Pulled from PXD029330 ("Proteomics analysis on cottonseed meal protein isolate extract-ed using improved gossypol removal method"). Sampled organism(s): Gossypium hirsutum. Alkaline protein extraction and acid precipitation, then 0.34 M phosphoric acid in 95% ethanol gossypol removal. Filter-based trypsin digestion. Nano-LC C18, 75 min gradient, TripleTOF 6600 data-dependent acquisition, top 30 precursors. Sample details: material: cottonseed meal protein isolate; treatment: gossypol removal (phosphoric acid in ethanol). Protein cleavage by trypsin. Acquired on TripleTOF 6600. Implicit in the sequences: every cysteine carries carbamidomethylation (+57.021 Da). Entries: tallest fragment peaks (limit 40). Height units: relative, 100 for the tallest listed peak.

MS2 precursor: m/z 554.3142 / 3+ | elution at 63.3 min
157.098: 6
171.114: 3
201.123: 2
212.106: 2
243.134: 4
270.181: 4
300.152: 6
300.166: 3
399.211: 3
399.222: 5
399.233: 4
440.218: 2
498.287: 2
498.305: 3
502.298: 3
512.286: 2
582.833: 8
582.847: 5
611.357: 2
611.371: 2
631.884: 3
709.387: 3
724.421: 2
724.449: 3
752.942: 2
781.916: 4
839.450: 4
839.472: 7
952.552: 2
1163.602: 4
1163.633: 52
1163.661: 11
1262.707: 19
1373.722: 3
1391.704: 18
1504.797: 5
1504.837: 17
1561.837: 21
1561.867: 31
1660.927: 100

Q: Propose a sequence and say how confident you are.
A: {"VGLEVPNIDLVLHDK": "99%"}

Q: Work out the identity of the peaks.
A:
b2: 157.098
internal-GL: 171.114
internal-LE: 243.134
b3: 270.181
b4: 399.222
internal-EVPN: 440.218
b5: 498.287
y4: 512.286
y5: 611.357
b7: 709.387
y6: 724.449
y7: 839.472
y8: 952.552
y10: 1163.633
y11: 1262.707
y12-H2O: 1373.722
y13: 1504.837
y14: 1561.867
parent: 1660.927

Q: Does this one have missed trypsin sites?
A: There are none.